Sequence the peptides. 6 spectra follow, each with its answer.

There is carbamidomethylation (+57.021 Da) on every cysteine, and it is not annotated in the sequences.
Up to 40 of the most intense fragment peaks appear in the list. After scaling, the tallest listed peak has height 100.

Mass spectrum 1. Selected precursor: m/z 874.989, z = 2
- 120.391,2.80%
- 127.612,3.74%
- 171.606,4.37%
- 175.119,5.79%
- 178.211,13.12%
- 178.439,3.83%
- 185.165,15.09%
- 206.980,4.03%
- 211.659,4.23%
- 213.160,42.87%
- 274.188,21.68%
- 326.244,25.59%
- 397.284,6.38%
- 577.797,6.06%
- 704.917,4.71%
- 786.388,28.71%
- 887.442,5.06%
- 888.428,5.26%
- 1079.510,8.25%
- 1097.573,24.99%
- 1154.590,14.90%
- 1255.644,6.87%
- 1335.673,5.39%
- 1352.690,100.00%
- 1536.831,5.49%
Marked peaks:
ion	m/z
y_1+	175.119
y_2+	274.188
y_6+	786.388
y_7+	887.442
y_9+	1097.573
y_10+	1154.590
y_10++	577.797
y_11+	1255.644
y_12+	1352.690
y_14+	1536.831
b_2+	213.160
b_3+	326.244
b_4+	397.284
y_12-NH3+	1335.673
a_2+	185.165
ID: LVLAPTGPLTPYHDVR [99%]
PTMs: none
Elemental formula: C81H129N21O22
Matched intensity: 85%

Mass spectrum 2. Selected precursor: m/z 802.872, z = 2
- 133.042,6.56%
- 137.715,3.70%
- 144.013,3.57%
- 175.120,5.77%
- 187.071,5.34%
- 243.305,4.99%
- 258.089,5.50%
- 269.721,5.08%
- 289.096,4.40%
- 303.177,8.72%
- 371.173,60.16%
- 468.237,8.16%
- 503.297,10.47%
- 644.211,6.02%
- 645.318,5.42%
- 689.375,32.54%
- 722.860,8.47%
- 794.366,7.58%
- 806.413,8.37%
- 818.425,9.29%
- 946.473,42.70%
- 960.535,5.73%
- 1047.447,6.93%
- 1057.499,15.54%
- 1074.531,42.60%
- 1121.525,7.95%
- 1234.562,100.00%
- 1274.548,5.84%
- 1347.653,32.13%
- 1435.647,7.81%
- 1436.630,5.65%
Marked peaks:
ion	m/z
y_1+	175.120
y_2+	303.177
y_4+	503.297
y_5+	689.375
y_6+	818.425
y_7+	946.473
y_8+	1074.531
y_9+	1234.562
y_10+	1347.653
y_11++	722.860
b_2+	258.089
b_3+	371.173
y_8-NH3+	1057.499
a_1+	133.042
precursor-NH3++	794.366
int CQ	289.096
ID: CPLCQQEWSIQR [99%]
PTMs: only the fixed ones
Elemental formula: C67H105N21O21S2
Matched intensity: 81%

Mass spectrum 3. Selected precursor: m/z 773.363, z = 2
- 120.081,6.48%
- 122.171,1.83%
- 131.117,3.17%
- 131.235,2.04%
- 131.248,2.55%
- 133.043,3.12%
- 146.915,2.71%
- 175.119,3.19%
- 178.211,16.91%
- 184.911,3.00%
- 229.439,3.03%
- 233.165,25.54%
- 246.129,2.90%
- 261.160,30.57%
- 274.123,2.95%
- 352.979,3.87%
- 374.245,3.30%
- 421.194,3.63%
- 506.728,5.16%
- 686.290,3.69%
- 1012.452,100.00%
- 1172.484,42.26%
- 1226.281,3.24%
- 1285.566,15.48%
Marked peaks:
ion	m/z
y_1+	175.119
y_5+	686.290
y_8+	1012.452
y_8++	506.728
y_9+	1172.484
y_10+	1285.566
b_2+	261.160
b_3+	374.245
a_2+	233.165
int LC-CO	246.129
int LC	274.123
immonium F	120.081
immonium C(cam)	133.043
ID: FLLCPTQYCSTR [90%]
PTMs: only the fixed ones
Elemental formula: C67H104N18O20S2
Matched intensity: 84%

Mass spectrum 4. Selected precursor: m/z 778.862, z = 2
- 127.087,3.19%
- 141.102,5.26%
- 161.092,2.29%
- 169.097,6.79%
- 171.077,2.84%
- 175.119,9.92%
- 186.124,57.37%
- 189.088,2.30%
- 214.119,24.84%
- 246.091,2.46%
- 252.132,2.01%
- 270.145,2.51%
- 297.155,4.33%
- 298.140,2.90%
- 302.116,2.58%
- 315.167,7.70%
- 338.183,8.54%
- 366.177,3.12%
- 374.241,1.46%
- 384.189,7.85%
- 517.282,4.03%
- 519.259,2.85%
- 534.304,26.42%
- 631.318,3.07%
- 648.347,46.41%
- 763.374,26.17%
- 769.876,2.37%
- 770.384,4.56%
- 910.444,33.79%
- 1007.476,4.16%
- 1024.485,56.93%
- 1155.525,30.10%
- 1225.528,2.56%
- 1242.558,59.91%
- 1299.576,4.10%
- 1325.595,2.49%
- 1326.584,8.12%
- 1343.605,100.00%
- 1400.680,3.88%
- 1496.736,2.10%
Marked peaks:
ion	m/z
y_1+	175.119
y_2+	338.183
y_4+	534.304
y_5+	648.347
y_6+	763.374
y_7+	910.444
y_8+	1024.485
y_9+	1155.525
y_10+	1242.558
y_11+	1343.605
b_2+	214.119
b_3+	315.167
y_4-NH3+	517.282
y_5-NH3+	631.318
y_10-NH3+	1225.528
y_11-H2O+	1325.595
y_11-NH3+	1326.584
b_3-H2O+	297.155
b_3-NH3+	298.140
b_4-H2O+	384.189
a_2+	186.124
int TS-CO	161.092
int TS-H2O	171.077
int TS	189.088
int MN	246.091
ID: NVTSMNFDNPVYR [99%]
PTMs: none
Elemental formula: C67H101N19O22S
Matched intensity: 91%

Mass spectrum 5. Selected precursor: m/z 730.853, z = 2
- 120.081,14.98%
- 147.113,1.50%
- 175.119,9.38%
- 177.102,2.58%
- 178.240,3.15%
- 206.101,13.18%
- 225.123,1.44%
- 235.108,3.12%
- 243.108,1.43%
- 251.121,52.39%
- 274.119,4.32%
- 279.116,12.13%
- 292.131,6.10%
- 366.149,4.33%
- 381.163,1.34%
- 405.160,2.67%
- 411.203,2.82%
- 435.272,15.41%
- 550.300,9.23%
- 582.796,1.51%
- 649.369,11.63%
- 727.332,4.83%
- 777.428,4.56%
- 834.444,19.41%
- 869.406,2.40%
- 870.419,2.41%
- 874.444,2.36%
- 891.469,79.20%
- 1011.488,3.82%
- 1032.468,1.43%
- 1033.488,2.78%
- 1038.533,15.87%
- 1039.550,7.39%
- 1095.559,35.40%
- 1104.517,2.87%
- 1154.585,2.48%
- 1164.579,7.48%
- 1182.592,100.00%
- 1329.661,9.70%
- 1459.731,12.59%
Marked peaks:
ion	m/z
y_1+	175.119
y_3+	435.272
y_4+	550.300
y_5+	649.369
y_6+	777.428
y_7+	834.444
y_8+	891.469
y_9+	1038.533
y_10+	1095.559
y_11+	1182.592
y_12+	1329.661
b_2+	279.116
b_3+	366.149
y_8-NH3+	874.444
y_11-H2O+	1164.579
y_11-H2O++	582.796
b_4-H2O+	405.160
a_2+	251.121
int FS	235.108
int GGQ	243.108
int FSG-H2O	274.119
int FSG	292.131
immonium F	120.081
ID: MFSGFGGQVDFIR [99%]
PTMs: none
Elemental formula: C67H97N17O18S
Matched intensity: 86%

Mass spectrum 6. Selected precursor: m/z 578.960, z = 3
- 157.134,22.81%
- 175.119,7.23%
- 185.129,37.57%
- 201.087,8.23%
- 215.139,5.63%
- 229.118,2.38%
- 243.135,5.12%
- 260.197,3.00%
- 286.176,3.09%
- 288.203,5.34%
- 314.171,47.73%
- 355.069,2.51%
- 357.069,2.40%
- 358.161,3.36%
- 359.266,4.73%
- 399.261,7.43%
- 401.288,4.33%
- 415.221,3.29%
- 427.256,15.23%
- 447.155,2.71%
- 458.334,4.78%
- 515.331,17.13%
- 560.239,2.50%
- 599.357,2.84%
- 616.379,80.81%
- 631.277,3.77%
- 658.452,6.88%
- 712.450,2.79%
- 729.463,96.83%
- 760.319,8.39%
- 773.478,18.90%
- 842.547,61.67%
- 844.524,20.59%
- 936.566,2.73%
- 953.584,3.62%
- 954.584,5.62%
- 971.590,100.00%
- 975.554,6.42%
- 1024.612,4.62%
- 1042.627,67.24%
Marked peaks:
ion	m/z
y_2+	260.197
y_3+	359.266
y_4+	458.334
y_6+	658.452
y_7+	773.478
y_9+	975.554
b_2+	229.118
b_3+	358.161
b_5+	560.239
b_6+	631.277
b_7+	760.319
ID: LDEMAAEMADSIVVLK [90%]
PTMs: none
Elemental formula: C74H127N17O26S2
Matched intensity: 9%

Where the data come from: The study covers Spodoptera frugiperda and Trichoplusia ni. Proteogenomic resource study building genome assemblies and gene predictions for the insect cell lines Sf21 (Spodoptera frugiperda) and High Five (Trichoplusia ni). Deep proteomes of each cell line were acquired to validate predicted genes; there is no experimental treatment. Cleavage enzyme: trypsin. The peak lists were processed by MaxQuant, which moves fragments of known charge to their 1+ m/z.